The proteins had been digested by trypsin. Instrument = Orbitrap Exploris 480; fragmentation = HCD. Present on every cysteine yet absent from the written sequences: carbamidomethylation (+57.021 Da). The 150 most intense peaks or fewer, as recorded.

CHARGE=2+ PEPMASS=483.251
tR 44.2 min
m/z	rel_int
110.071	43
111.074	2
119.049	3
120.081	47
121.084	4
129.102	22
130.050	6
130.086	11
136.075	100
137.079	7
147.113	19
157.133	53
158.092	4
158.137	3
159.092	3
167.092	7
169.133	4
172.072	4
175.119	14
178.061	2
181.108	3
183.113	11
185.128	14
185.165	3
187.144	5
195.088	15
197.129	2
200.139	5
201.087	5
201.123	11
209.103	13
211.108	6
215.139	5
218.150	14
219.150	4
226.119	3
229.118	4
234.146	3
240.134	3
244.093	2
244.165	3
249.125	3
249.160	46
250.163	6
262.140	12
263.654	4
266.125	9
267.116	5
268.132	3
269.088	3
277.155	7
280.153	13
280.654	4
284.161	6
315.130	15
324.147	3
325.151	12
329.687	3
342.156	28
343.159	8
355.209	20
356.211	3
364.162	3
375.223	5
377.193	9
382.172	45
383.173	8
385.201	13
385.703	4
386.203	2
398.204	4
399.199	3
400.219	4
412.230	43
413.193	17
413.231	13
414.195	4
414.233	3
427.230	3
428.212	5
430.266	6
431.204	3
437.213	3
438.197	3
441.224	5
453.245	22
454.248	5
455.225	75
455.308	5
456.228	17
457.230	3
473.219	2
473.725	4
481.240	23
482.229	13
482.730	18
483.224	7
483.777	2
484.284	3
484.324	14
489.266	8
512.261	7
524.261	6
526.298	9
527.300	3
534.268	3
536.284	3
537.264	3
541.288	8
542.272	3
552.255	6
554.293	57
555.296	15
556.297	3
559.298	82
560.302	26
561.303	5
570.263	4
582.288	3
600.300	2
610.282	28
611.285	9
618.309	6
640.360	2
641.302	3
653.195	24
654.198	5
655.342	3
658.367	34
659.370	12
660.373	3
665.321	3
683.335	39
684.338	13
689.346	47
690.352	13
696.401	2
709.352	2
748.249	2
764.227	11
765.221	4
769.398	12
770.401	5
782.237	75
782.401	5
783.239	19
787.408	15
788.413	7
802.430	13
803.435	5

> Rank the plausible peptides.
YLAENIDK
Conf.: 99%

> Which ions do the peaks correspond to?
immonium Y 136.075; y6 689.346; a2 249.160; y1-18 129.102; y1 147.113; y7 802.430; y6 13C 690.352; y2 262.140; y1-17 130.086; y4 489.266; b2 277.155; immonium Y 13C 137.079; y5 618.309; a2 13C 250.163; y3 375.223; y7 13C 803.435; y5-18 600.300

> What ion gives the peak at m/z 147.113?
Identity of m/z 147.113: y1 - the last residue (K), charge 1+.